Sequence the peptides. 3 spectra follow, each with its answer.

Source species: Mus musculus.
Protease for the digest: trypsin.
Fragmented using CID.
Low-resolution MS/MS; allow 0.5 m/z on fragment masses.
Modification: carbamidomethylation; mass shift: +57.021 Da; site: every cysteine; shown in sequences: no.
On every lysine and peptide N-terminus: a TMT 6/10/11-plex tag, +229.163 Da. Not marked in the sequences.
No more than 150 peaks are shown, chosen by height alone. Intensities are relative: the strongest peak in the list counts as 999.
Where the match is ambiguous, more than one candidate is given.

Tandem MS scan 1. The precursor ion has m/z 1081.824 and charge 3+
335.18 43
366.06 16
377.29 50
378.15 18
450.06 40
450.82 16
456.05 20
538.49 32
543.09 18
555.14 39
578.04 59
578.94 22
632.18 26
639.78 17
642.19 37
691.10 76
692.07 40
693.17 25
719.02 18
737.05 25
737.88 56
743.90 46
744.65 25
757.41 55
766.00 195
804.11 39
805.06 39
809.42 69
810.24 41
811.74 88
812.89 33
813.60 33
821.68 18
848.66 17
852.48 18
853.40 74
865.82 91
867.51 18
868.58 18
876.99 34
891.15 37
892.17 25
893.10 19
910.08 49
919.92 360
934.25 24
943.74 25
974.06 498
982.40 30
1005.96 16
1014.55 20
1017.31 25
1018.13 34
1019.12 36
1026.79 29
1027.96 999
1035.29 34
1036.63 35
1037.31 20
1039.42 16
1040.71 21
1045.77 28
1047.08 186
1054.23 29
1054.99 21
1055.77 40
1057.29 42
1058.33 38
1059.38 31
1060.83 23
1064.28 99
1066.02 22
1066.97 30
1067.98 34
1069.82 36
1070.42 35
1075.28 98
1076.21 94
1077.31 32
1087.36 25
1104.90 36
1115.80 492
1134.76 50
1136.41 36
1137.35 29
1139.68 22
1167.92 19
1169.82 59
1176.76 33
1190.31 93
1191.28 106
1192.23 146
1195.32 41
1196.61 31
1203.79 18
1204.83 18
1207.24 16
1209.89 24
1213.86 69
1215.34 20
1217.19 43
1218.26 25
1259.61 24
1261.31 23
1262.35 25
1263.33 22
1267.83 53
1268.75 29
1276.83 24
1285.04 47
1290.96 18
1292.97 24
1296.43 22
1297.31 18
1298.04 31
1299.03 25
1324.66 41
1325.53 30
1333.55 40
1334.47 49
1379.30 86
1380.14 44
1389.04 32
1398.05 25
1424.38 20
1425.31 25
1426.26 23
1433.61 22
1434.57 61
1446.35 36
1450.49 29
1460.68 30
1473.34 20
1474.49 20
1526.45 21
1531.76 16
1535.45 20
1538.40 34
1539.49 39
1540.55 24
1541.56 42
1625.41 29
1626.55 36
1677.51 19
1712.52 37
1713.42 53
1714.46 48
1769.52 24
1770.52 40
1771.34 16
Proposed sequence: FPGTSTNTTCQNSSGPDADPSSLLQDCR at M+1
How sure: fairly high, 95%
Mods: only the fixed ones
Elemental formula: C128[13C]4H209N38[15N]O52S2
From protein: E3 ubiquitin-protein ligase UBR5 (Ubr5, Q80TP3)
Residues: 676-703
Protein's organism: Mus musculus
Identified fragments:
450.06: y3
578.04: y4
578.94: y4 isotope
632.18: b4
691.10: y5
692.07: y5 isotope
766.00: y14(2+)
891.15: y7
892.17: y7 isotope
934.25: b7
974.06: y18(2+)
1035.29: b8
1075.28: y9
1136.41: b9
1137.35: b9 isotope
1190.31: y10
1261.31: y11
1296.43: b10
1297.31: b10 isotope
1538.40: b12
1539.49: b12 isotope
1712.52: b14
1769.52: b15

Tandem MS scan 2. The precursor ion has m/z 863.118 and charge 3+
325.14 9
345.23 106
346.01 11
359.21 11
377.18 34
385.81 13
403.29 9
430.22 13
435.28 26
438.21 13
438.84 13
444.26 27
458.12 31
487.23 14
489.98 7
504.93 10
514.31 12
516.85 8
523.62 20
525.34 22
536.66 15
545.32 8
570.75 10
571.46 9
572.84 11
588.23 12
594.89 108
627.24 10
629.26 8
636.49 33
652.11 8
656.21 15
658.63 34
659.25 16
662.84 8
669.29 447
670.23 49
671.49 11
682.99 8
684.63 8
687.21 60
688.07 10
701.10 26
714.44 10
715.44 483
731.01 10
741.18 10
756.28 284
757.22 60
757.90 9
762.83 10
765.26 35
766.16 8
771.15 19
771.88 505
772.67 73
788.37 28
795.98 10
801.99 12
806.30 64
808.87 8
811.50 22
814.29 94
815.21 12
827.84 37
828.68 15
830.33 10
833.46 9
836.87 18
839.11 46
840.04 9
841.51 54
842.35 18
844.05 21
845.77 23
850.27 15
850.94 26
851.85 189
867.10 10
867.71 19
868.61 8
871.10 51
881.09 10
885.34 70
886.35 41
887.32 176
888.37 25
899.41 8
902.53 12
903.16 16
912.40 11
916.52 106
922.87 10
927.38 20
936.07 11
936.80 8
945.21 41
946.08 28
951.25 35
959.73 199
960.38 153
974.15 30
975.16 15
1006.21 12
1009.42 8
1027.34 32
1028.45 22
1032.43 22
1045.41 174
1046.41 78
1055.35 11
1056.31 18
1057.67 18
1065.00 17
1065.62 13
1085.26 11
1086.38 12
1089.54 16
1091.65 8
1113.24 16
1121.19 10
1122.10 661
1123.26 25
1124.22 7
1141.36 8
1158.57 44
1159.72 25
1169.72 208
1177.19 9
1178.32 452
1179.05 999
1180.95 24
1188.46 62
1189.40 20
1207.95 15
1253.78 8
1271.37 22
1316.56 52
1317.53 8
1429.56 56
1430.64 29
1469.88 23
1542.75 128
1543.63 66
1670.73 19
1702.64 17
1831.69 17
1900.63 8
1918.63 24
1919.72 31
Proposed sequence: PCTVTVSDVQLLCESPNLIGR
How sure: high, 99%
Mods: only the fixed ones
Elemental formula: C107[13C]4H188N29[15N]O36S2
From protein: Plexin-A4 (Plxna4, Q80UG2)
Residues: 1188-1208
Protein's organism: Mus musculus
Identified fragments:
345.23: y3
458.12: y4
594.89: b9(2+)
636.49: y11(2+)
658.63: b10(2+)
669.29: y6
670.23: y6 isotope
687.21: b4
688.07: b4 isotope
715.44: b11(2+)
756.28: y7
757.22: y7 isotope
771.88: b12(2+)
788.37: b5
850.94: y15(2+)
851.85: b13(2+)
885.34: y8
886.35: y8 isotope
887.32: b6
888.37: b6 isotope
916.52: b14(2+)
959.73: b15(2+)
1027.34: y9-18
1045.41: y9
1046.41: y9 isotope
1122.10: b18(2+)
1158.57: y10
1159.72: y10 isotope
1169.72: b19-18(2+)
1179.05: b19(2+)
1188.46: b9
1189.40: b9 isotope
1316.56: b10
1317.53: b10 isotope
1429.56: b11
1430.64: b11 isotope
1542.75: b12
1543.63: b12 isotope

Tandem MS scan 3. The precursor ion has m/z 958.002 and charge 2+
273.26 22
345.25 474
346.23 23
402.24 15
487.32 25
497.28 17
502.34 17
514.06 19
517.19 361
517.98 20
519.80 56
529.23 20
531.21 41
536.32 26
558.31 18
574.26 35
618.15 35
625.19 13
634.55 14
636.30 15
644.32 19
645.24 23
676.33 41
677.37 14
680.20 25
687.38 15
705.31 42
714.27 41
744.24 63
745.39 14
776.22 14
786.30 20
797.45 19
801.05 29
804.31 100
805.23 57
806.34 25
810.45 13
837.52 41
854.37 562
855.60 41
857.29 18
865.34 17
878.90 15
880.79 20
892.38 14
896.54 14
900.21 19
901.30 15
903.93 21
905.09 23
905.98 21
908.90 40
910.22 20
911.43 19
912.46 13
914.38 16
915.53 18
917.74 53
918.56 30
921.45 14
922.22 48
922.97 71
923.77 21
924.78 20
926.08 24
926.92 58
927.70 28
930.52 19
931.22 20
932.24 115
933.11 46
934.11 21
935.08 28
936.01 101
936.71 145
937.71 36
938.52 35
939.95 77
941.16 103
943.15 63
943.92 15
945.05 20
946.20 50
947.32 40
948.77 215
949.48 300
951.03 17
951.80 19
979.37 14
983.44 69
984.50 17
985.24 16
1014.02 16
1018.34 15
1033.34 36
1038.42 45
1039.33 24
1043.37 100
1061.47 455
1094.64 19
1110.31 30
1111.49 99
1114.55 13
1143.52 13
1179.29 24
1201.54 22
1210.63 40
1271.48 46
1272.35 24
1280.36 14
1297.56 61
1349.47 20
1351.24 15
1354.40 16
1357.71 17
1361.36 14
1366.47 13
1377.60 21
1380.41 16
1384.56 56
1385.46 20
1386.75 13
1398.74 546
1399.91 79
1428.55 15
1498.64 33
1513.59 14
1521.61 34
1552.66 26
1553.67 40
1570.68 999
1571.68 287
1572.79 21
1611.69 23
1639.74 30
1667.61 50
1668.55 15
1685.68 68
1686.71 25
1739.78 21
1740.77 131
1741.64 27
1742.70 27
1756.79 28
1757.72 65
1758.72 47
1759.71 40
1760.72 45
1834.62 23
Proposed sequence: N(deam)GDTSVQEPLLNLER
How sure: high, 99%
Mods: deamidation on N1
Elemental formula: C78[13C]4H136N21[15N]O30
From protein: Small ribosomal subunit protein mS34 (Mrps34, Q9JIK9)
Residues: 181-195
Protein's organism: Mus musculus
Identified fragments:
345.25: b1
517.19: b3
531.21: y4
618.15: b4
705.31: b5
786.30: b6-18
804.31: b6
805.23: b6 isotope
854.37: y7
932.24: b7
933.11: b7 isotope
948.77: p-18(2+)
983.44: y8
984.50: y8 isotope
1043.37: b8-18
1061.47: b8
1111.49: y9
1210.63: y10
1271.48: b10
1272.35: b10 isotope
1297.56: y11
1384.56: b11
1385.46: b11 isotope
1398.74: y12
1399.91: y12 isotope
1498.64: b12
1552.66: y14-18
1553.67: y14-17
1570.68: y14
1571.68: y14 isotope
1611.69: b13
1740.77: b14
1741.64: b14 isotope